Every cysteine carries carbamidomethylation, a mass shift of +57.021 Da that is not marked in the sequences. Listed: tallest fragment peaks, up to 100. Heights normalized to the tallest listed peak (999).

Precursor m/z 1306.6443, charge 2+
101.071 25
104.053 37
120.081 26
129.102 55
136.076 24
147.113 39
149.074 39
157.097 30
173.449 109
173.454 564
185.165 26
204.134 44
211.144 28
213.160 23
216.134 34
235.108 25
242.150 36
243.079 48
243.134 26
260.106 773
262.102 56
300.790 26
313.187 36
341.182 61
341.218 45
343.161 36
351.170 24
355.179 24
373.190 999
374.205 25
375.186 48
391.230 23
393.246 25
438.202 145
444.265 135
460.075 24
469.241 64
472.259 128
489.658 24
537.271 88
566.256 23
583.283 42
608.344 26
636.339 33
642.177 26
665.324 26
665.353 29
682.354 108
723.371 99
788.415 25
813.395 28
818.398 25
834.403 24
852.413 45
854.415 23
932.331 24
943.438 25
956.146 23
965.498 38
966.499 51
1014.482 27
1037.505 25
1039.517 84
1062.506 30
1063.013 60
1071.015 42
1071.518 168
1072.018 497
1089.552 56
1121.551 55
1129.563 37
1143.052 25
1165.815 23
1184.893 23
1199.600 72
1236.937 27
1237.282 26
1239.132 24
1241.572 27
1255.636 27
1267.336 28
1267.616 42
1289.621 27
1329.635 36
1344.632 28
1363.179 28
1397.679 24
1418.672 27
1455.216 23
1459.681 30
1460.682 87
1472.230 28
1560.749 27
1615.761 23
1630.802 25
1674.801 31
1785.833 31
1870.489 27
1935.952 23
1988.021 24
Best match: MQLVPSGVQNVMEAYLESVVSM(ox)GK - 0.99
PTMs: oxidation on M22
Precursor mass error: +1.7 ppm
Explained intensity: 53%
Bonds covered: 14 of 23
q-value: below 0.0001
From protein: ATP synthase subunit a (atpB, A0AA86ANE9)
Location: 41-64
Protein's organism: Sulfurospirillum multivorans
Neutral mass: 2611.274 Da
Peak identities: 101.071: Q immonium; 104.053: M immonium; 129.102: y1-H2O; 136.076: Y immonium; 147.113: y1; 157.097: internal GV; 185.165: internal LV-CO; 204.134: y2; 213.160: internal LV; 235.108: internal AY; 242.150: internal QL; 243.079: b2-NH3; 243.134: internal LE; 260.106: b2; 341.182: internal VPSG; 341.218: internal QLV; 351.170: y3; 355.179: b3-H2O; 373.190: b3; 374.205: y4-CH4SO; 438.202: y4; 444.265: a4; 469.241: internal PSGVQ; 472.259: b4; 537.271: y5; 583.283: internal PSGVQN; 636.339: y6; 723.371: y7; 788.415: y8-CH4SO; 834.403: y8-H2O; 852.413: y8; 965.498: y9; 1037.505: b10-NH3; 1062.506: y20-NH3^2+; 1063.013: y20-NH3^2+ isotope; 1071.015: y20^2+; 1199.600: y11; 1267.616: b12-NH3; 1459.681: y13

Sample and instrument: Species listed for the study: Sulfurospirillum multivorans and Sulfurospirillum cavolei NBRC 109482. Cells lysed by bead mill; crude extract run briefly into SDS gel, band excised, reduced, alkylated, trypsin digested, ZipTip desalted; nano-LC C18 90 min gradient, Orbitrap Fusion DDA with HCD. The sample: material: cells; extract: crude extract, short SDS gel cleanup. The proteins were cleaved with trypsin. Fragmentation by HCD; spectra measured on Orbitrap Fusion.